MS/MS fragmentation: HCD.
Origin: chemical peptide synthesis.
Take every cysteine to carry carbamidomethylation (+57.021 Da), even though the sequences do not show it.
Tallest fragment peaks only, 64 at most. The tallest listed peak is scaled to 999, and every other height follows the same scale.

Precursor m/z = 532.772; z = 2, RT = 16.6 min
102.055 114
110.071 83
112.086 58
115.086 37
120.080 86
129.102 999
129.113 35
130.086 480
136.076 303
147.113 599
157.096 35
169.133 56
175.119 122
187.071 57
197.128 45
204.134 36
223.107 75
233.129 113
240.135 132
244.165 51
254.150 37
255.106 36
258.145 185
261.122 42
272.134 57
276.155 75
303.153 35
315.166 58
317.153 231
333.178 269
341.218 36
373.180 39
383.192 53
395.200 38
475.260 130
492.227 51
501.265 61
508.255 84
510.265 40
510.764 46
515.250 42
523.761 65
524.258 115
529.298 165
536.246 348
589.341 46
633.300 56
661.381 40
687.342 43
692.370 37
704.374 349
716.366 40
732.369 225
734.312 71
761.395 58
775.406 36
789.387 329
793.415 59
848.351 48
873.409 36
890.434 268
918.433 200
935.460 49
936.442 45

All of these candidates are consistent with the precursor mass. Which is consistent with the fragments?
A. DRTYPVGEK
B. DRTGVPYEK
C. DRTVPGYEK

Result: A, DRTYPVGEK. Matched b and y ions by option: 16 for A, 10 for B and 10 for C.

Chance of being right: 99%
Peak annotations:
102.055 → E immonium
112.086 → R-17 immonium
129.102 → y1-18
129.113 → R immonium
130.086 → y1-17
136.076 → Y immonium
147.113 → y1
157.096 → VG internal
169.133 → PV-28 internal
187.071 → GE internal
197.128 → PV internal
233.129 → YP-28 internal
254.150 → PVG internal
255.106 → b2-17
258.145 → y2-18
261.122 → YP internal
272.134 → b2
276.155 → y2
315.166 → y3-18
317.153 → b5(2+)
333.178 → y3
373.180 → b3
383.192 → PVGE internal
395.200 → b7(2+)
475.260 → y8(2+)
508.255 → a4
523.761 → parent-18(2+)
524.258 → parent-17(2+)
529.298 → y5
536.246 → b4
633.300 → b5
692.370 → y6
704.374 → a6
732.369 → b6
761.395 → a7
775.406 → y7-18
789.387 → b7
793.415 → y7
890.434 → a8
918.433 → b8